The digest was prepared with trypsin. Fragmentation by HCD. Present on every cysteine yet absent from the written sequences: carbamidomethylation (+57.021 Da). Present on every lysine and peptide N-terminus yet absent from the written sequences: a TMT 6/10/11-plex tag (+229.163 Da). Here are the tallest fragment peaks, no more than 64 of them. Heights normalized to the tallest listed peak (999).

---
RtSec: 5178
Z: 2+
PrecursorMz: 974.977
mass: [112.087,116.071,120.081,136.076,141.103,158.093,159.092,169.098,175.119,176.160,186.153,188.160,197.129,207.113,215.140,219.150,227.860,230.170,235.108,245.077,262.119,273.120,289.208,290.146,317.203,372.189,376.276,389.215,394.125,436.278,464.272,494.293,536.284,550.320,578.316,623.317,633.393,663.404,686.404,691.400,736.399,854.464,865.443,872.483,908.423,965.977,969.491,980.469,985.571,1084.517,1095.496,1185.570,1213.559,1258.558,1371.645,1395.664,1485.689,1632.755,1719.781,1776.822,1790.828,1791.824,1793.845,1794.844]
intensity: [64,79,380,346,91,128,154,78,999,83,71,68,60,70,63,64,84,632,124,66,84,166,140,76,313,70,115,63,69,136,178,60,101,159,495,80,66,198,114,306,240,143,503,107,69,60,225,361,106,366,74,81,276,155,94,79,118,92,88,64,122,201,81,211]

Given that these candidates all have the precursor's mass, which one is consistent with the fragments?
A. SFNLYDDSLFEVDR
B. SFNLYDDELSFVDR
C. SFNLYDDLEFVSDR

B, that is, SFNLYDDELSFVDR. b and y ions matched in the spectrum: 17 for A, 21 for B and 17 for C.

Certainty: confident, 99%
Peak labels:
immonium R-NH3 112.087
immonium F 120.081
immonium Y 136.076
y1-NH3 158.093
y1 175.119
internal SF-CO 207.113
tag ion 230.170
internal SF 235.108
internal DE 245.077
internal FN 262.119
y2-NH3 273.120
a1 289.208
y2 290.146
b1 317.203
y3-NH3 372.189
y3 389.215
internal YDD 394.125
a2 436.278
b2 464.272
y4 536.284
a3 550.320
b3 578.316
y5 623.317
a4 663.404
b4 691.400
y6 736.399
b5 854.464
y7 865.443
precursor-H2O^2 965.977
b6 969.491
y8 980.469
b7 1084.517
y9 1095.496
a8 1185.570
b8 1213.559
y10 1258.558
y11 1371.645
b10-H2O 1395.664
y12 1485.689
y13 1632.755